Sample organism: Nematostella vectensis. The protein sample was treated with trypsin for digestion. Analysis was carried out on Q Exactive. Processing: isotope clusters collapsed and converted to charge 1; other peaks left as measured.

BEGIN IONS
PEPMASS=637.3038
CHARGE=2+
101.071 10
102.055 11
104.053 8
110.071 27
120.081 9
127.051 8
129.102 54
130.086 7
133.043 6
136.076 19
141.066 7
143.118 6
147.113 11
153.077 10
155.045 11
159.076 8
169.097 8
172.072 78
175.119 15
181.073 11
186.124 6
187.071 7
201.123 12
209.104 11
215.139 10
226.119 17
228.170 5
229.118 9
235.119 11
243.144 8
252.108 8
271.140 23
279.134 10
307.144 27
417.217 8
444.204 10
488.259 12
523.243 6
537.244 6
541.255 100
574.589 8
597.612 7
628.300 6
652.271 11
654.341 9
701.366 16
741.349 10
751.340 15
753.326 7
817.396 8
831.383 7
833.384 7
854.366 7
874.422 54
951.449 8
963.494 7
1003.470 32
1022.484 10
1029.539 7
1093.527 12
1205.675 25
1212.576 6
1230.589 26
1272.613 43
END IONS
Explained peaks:
147.113 → y1
307.144 → y2
444.204 → y3
541.255 → y4
654.341 → y5
817.396 → y6
874.422 → y7
1003.470 → y8
172.072 → b2
271.140 → b3
129.102 → y1-H2O
130.086 → y1-NH3
523.243 → y4-H2O
155.045 → b2-NH3
243.144 → a3
628.300 → parent-H2O^2
159.076 → internal-EG-CO
187.071 → internal-EG
201.123 → internal-VE-CO
229.118 → internal-VE
235.119 → internal-PH
102.055 → E immonium
110.071 → H immonium
133.043 → C(cam) immonium
136.076 → Y immonium
What it could be:
1. GNVEGYIPHC[+57.0215]K (99%)
Elemental formula: C55H84N16O17S
Theoretical neutral mass: 1272.5921 Da
Error: +0.7 ppm
Bond coverage: 9 of 10
Neutral mass: 1272.593 Da